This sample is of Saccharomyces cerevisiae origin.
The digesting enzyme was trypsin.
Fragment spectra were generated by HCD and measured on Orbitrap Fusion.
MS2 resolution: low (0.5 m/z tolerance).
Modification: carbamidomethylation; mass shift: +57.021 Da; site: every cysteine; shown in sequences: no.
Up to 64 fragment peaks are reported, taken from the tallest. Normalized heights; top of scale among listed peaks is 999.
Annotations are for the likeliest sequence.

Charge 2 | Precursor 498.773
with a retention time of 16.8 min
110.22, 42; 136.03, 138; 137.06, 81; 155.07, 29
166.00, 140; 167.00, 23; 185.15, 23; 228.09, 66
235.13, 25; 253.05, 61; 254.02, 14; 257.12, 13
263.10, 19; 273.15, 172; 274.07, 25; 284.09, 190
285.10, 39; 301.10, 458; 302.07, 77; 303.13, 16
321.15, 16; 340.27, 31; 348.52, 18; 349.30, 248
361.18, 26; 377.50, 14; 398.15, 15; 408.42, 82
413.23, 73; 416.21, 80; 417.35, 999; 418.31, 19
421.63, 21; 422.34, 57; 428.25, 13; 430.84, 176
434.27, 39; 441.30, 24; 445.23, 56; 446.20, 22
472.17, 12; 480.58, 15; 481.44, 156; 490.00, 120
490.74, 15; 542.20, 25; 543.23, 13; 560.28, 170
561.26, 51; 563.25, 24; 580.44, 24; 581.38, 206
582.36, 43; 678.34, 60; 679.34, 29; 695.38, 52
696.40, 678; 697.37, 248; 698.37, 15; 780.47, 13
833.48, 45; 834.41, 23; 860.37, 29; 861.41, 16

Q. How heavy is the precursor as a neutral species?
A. Taking the proton mass 1.00728 off the m/z and then multiplying by 2 gives 995.531 Da.

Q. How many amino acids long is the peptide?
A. Residues: 7.

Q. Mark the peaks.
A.
m/z 155.07: y1 +K[Label:13C(6)15N(2)]
m/z 434.27: y3 +LR[Label:13C(6)15N(4)]
m/z 581.38: y4 +F
m/z 696.40: y5 +D
m/z 833.48: y6 +H
m/z 417.35: y6++
m/z 301.10: b2 +YH
m/z 416.21: b3 +D
m/z 563.25: b4 +F
m/z 678.34: y5-H2O
m/z 408.42: y6-H2O++
m/z 284.09: b2-NH3
m/z 273.15: a2
m/z 490.00: p-H2O++
m/z 110.22: immonium H
m/z 582.36: y4 isotope
m/z 697.37: y5 isotope
m/z 834.41: y6 isotope

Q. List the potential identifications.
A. {"YHDFLR[Label:13C(6)15N(4)]K[Label:13C(6)15N(2)]": 0.99}

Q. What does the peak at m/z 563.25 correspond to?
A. Ion: b4. m/z: 563.25. Corresponds to the first 4 residues (YHDF), charge 1+.

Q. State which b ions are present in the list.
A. b2, b3 and b4.

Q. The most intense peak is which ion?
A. For m/z 417.35, the assignment is y6++: the last 6 residues (HDFLRK), charge 2+.